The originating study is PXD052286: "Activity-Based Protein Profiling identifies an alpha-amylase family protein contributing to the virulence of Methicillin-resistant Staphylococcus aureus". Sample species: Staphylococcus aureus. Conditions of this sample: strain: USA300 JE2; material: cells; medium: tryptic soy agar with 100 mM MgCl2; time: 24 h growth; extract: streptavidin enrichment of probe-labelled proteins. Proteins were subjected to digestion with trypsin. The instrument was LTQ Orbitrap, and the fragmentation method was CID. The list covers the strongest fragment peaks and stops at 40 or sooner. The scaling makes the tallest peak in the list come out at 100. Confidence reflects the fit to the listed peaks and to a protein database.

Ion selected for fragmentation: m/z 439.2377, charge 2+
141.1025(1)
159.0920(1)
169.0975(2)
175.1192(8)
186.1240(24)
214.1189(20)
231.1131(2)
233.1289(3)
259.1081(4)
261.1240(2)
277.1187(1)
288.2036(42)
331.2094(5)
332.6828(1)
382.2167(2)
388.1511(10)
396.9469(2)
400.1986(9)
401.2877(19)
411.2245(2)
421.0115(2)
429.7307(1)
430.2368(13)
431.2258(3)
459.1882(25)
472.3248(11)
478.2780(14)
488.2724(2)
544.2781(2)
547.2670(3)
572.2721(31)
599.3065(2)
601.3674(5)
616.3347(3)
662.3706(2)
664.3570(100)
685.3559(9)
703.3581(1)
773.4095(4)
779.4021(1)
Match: NVWFGVR (0.99)
Modified residues: none
Elemental formula: C42H60N12O9
Calculated monoisotopic mass: 876.4606 Da
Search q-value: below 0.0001
Observed mass: 876.461 Da
Order not fixed by the main ion series: G5-V6
Ion assignments: 159.0920 Imm-W; 175.1192 y1; 186.1240 a2; 214.1189 b2; 331.2094 y3; 332.6828 y5^2; 382.2167 y6^2; 400.1986 b3; 430.2368 precursor-18^2; 478.2780 y4; 547.2670 b4; 664.3570 y5; 703.3581 b6